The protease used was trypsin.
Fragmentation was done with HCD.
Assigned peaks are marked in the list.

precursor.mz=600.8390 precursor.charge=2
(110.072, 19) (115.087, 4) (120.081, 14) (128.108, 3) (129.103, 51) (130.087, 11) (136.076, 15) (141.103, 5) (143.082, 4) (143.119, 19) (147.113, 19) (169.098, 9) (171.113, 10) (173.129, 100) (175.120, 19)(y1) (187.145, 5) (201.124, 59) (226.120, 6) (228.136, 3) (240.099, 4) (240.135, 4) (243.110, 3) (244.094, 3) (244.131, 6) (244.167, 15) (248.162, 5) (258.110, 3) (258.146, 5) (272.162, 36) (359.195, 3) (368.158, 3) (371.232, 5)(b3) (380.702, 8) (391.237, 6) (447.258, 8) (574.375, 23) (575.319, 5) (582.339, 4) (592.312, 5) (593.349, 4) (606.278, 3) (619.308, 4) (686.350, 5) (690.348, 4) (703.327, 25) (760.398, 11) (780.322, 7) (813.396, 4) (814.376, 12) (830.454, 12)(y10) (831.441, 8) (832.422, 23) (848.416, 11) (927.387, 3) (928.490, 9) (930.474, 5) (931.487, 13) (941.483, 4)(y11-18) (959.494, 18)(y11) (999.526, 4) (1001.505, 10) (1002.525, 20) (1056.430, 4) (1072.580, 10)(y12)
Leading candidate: KLEGGGVASGGLR
Chance of being right: 0.90
Modifications: none
Share of listed intensity explained: 9%
Cleavages seen: 4 of 12
Residues the ladder does not order: G4-L12